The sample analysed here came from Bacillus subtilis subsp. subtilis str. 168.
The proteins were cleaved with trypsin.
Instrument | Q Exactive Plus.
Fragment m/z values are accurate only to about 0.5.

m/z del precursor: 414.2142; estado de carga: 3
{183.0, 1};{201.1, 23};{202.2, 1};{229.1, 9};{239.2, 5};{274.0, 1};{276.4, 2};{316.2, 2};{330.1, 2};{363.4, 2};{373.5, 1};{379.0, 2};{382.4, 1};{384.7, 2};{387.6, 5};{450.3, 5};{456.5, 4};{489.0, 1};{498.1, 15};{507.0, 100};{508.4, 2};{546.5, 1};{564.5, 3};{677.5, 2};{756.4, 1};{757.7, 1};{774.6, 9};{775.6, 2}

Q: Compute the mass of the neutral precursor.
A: The calculation (m/z − 1.00728) × 3 returns 1239.621 Da.

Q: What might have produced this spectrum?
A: DITHPINSSTR, 99%

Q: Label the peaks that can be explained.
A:
229.1,b2
379.0,y7-H2O(2+)
387.6,b7-H2O(2+)
450.3,y4
456.5,y8(2+)
498.1,y9-H2O(2+)
507.0,y9(2+)
774.6,y7
775.6,y7+i

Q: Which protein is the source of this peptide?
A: Putative septation protein SpoVG (spoVG, P28015), residues 59 to 69.